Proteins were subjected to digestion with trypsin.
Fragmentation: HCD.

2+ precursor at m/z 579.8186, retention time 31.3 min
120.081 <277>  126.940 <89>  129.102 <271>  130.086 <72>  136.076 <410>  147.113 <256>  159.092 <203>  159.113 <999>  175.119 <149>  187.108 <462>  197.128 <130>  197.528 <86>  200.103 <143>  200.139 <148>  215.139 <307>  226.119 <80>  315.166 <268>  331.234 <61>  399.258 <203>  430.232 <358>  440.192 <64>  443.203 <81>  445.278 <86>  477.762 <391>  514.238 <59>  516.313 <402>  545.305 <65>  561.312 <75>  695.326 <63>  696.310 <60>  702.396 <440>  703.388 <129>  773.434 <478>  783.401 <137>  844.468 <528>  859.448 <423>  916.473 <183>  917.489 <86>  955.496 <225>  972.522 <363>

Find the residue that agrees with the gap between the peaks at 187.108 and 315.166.
The residue mass of glutamine (Q) is 128.059, which matches the gap of 128.058.

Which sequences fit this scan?
* SVQAAWANAIK - 99%

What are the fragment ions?
129.102 y1-H2O, 130.086 y1-NH3, 147.113 y1, 159.092 immonium W, 159.113 a2, 187.108 b2, 200.103 int(QA), 315.166 b3, 331.234 y3, 443.203 int(AWAN), 445.278 y4, 516.313 y5, 702.396 y6, 773.434 y7, 844.468 y8, 955.496 y9-NH3, 972.522 y9

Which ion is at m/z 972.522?
m/z 972.522: y9, the last 9 residues (QAAWANAIK), charge 1+.